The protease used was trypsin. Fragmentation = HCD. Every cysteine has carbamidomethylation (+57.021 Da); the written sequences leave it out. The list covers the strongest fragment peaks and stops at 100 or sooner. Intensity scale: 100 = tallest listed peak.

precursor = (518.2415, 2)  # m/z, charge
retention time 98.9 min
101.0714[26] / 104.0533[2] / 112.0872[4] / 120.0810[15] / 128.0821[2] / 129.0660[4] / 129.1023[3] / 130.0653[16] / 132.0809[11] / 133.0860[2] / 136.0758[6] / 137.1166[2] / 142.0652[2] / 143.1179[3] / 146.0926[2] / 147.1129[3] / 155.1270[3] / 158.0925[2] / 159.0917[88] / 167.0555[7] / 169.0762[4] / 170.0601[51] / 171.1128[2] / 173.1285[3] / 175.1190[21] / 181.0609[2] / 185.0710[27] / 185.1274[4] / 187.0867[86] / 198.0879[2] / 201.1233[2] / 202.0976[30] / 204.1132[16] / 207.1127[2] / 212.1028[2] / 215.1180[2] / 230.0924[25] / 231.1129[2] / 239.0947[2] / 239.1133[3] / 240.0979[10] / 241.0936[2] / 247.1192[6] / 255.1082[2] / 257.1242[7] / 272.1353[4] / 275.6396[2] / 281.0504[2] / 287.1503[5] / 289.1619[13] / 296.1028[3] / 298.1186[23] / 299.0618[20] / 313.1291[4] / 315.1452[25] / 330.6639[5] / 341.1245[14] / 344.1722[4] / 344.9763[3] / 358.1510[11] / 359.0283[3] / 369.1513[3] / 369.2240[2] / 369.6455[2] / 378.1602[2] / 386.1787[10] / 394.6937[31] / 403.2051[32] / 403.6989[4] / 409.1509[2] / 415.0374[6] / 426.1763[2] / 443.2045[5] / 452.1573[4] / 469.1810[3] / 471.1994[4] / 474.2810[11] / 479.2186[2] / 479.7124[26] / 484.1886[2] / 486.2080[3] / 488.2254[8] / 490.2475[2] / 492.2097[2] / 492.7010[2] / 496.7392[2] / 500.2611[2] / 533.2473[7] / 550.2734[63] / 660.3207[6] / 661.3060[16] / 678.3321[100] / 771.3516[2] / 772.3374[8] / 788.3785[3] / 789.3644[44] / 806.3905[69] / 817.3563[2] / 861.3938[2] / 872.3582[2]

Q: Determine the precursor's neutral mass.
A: Neutral mass = 2 × (m/z − 1.00728) = 1034.468 Da.

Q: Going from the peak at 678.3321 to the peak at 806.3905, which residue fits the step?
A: It works out to 128.0584, which fits glutamine (Q) (residue mass 128.0586).

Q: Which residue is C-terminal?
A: R, arginine.

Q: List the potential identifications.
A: (+43.01)-WQQFNNR
Certainty: 0.99

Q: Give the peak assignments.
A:
mz,ion
175.1190,y1
289.1619,y2
403.2051,y3
550.2734,y4
275.6396,y4++
678.3321,y5
806.3905,y6
403.6989,y6++
230.0924,b1
358.1510,b2
486.2080,b3
158.0925,y1-NH3
272.1353,y2-NH3
386.1787,y3-NH3
533.2473,y4-NH3
661.3060,y5-NH3
789.3644,y6-NH3
341.1245,b2-NH3
469.1810,b3-NH3
202.0976,a1
257.1242,QQ internal
101.0714,immonium Q
112.0872,immonium R-NH3
120.0810,immonium F
159.0917,immonium W

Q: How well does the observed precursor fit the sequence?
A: The m/z calculates to 518.2414, so the error is +0.2 ppm.

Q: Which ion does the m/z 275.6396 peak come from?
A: m/z: 275.6396 | Ion: y4++ | Description: the last 4 residues (FNNR), charge 2+